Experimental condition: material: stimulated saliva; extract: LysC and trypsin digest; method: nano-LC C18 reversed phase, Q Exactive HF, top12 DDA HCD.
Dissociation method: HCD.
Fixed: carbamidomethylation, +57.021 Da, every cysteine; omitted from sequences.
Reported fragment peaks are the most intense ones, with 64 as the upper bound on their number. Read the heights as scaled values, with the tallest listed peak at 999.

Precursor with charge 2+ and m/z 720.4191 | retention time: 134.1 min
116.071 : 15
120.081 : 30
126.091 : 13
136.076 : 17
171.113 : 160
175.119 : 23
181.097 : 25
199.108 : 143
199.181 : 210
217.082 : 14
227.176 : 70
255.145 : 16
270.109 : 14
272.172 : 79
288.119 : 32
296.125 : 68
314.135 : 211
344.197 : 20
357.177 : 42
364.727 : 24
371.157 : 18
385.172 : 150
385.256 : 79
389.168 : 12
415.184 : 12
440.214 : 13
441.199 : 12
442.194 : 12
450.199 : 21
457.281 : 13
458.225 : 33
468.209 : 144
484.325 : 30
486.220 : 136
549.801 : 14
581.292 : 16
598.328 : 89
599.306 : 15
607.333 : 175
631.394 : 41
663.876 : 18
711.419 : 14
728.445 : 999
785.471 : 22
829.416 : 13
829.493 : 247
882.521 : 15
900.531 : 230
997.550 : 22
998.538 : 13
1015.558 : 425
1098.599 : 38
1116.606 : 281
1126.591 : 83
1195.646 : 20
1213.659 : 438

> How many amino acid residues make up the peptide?
13 amino acid residues.

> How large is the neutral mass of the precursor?
Multiplying (m/z − 1.00728) by 2 gives a neutral mass of 1438.824 Da.

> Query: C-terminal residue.
Arginine [R].

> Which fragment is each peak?
175.12 is y1; 272.17 is y2; 385.26 is y3; 484.33 is y4; 631.39 is y5; 728.45 is y6; 364.73 is y6(2+); 829.49 is y7; 900.53 is y8; 1015.56 is y9; 1116.61 is y10; 1213.66 is y11; 607.33 is y11(2+); 663.88 is y12(2+); 227.18 is b2; 255.15 is y2-NH3; 882.52 is y8-H2O; 997.55 is y9-H2O; 998.54 is y9-NH3; 1098.60 is y10-H2O; 549.80 is y10-H2O(2+); 1195.65 is y11-H2O; 598.33 is y11-H2O(2+); 199.18 is a2; 711.42 is p-H2O(2+); 171.11 is int. PT-CO; 181.10 is int. PT-H2O; 199.11 is int. PT; 217.08 is int. TD; 270.11 is int. TDA-H2O; 288.12 is int. TDA; 296.13 is int. PTD-H2O; 314.14 is int. PTD; 344.20 is int. PFV; 385.17 is int. PTDA; 389.17 is int. TDAT; 457.28 is int. PFVL; 486.22 is int. PTDAT; 120.08 is immonium F

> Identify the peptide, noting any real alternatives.
ILPTDATPFVLPR
Chance of being right: 0.99

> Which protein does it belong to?
BPI fold-containing family B member 2 (BPIFB2, Q8N4F0), residues 234 to 246.

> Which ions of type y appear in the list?
y1, y2, y3, y4, y5, y6, y7, y8, y9, y10, y11 and y12.

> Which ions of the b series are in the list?
b2.

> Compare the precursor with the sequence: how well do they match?
The deviation from the calculated m/z of 720.4165 is +3.6 ppm.